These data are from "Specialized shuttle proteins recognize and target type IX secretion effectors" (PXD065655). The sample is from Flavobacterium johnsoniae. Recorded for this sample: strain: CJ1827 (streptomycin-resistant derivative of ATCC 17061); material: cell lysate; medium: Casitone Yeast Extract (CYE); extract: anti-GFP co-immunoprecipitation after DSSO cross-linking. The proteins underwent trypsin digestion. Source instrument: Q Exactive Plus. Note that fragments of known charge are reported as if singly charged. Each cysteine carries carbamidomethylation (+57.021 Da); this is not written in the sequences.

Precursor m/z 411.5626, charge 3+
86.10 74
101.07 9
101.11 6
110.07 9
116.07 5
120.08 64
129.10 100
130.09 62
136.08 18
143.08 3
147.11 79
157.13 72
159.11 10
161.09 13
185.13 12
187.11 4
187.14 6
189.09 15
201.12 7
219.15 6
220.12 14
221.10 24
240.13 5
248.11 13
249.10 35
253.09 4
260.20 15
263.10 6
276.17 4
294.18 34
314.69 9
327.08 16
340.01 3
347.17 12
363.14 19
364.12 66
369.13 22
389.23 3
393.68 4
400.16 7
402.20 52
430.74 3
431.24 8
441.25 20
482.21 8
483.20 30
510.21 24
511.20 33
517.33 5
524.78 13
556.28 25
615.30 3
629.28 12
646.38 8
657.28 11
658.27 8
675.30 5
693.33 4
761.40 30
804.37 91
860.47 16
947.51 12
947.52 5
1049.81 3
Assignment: AITSVDEKEIK 99%
Chemical formula: C53H93N13O20
Monoisotopic mass: 1231.6660 Da
Precursor error: -0.0 ppm
Matched intensity: 39%
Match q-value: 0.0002
Annotated peaks:
| m/z | ion |
|---|---|
| 129.10 | y1-H2O |
| 147.11 | y1 |
| 86.10 | imm. L/I |
| 157.13 | a2 |
| 130.09 | y1-NH3 |
| 761.40 | y6 |
| 860.47 | y7 |
| 260.20 | y2 |
| 524.78 | y9++ |
| 185.13 | b2 |
| 947.51 | y8 |
| 314.69 | y5-H2O++ |
| 646.38 | y5 |
| 101.11 | imm. K |
| 517.33 | y4 |
| 389.23 | y3 |
| 430.74 | y7++ |